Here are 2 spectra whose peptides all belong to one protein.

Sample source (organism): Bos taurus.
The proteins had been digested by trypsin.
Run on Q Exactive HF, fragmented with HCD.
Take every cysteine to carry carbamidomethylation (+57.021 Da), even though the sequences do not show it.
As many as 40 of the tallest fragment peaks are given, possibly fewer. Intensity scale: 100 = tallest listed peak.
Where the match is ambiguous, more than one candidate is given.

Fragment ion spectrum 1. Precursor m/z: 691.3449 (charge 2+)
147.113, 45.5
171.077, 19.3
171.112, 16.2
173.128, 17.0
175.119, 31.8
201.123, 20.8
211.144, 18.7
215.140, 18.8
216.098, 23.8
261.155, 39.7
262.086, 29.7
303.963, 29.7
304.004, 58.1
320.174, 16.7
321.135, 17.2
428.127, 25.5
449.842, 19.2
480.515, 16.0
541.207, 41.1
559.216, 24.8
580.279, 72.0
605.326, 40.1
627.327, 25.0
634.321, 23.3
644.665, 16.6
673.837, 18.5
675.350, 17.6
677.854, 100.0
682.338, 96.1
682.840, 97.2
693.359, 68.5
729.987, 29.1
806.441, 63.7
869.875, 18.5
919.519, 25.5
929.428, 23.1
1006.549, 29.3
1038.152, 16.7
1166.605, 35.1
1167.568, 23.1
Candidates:
* QSCSLLISTMNK	near certain
Annotated peaks: 682.840: precursor-NH3++, 682.338: precursor-H2O++, 580.279: y5, 693.359: y6, 806.441: y7, 147.113: y1, 261.155: y2, 1166.605: y10, 1006.549: y9, 919.519: y8, 627.327: y11++, 559.216: b5-NH3, 216.098: b2, 201.123: internal-SL, 675.350: y6-H2O, 173.128: internal-SL-CO

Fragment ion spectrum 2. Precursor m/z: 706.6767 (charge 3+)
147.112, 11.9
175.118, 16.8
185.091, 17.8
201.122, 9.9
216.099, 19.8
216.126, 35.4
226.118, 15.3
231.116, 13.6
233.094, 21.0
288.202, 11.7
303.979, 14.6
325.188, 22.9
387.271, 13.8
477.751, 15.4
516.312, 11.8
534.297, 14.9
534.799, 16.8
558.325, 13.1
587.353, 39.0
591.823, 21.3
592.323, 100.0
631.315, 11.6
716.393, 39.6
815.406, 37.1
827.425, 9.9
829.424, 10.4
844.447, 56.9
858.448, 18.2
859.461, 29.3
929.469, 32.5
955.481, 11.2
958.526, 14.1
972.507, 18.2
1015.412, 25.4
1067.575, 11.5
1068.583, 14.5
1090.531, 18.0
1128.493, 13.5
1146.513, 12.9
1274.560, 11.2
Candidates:
* EMAEERAESLQQEAEVLR	near certain
Annotated peaks: 844.447: y7, 716.393: y6, 587.353: y5, 929.469: y16++, 1015.412: b9-H2O, 233.094: a2, 972.507: y8, 175.118: y1, 534.799: y9-H2O++ isotope, 477.751: y8-H2O++, 534.297: y9-H2O++, 1068.583: y9-H2O isotope, 387.271: y3, 1128.493: b10-H2O, 1146.513: b10, 516.312: y4, 288.202: y2, 1067.575: y9-H2O, 955.481: y8-NH3, 1274.560: b11, 829.424: y14++, 827.425: y7-NH3, 201.122: internal-SL

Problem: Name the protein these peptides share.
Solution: Dynactin subunit 1 (DCTN1, A0A3Q1LJA4).

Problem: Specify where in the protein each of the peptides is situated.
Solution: EMAEERAESLQQEAEVLR (350-367), QSCSLLISTMNK (929-940).

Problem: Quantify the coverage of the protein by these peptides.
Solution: Coverage 2% (30/1314 residues).